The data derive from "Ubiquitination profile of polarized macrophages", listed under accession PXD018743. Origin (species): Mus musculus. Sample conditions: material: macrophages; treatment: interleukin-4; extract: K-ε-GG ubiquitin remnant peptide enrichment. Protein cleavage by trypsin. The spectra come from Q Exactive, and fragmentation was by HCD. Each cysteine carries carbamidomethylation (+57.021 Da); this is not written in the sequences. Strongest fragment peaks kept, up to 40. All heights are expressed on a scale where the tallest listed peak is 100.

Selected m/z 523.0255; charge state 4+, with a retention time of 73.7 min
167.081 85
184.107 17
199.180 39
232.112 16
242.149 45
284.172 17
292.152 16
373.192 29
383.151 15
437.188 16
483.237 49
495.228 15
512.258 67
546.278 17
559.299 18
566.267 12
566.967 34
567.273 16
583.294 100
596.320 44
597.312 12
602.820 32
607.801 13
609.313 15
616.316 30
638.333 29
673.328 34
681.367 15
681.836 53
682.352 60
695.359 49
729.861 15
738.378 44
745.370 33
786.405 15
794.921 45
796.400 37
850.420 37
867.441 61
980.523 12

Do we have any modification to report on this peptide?
No, none to report.

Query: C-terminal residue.
K = lysine.

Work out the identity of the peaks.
[(284.172, "y2"), (512.258, "y4"), (583.294, "y5"), (292.152, "y5 2+"), (796.400, "y7"), (867.441, "y8"), (980.523, "y9"), (559.299, "y10 2+"), (616.316, "y11 2+"), (681.836, "y12 2+"), (738.378, "y13 2+"), (794.921, "y14 2+"), (373.192, "b3"), (495.228, "y4-NH3"), (566.267, "y5-NH3"), (850.420, "y8-NH3"), (607.801, "y11-NH3 2+"), (673.328, "y12-NH3 2+"), (729.861, "y13-NH3 2+"), (786.405, "y14-NH3 2+"), (483.237, "b4-H2O"), (596.320, "b5-H2O"), (597.312, "b5-NH3"), (546.278, "b9-H2O 2+"), (602.820, "b10-H2O 2+"), (638.333, "b11-H2O 2+"), (695.359, "b12-H2O 2+"), (232.112, "a2"), (242.149, "LQ internal"), (383.151, "MNH internal"), (437.188, "ANNH internal")]

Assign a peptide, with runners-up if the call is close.
QMLQLLMNHLANVANNHK
Assignment confidence: 99%
Close rivals: none close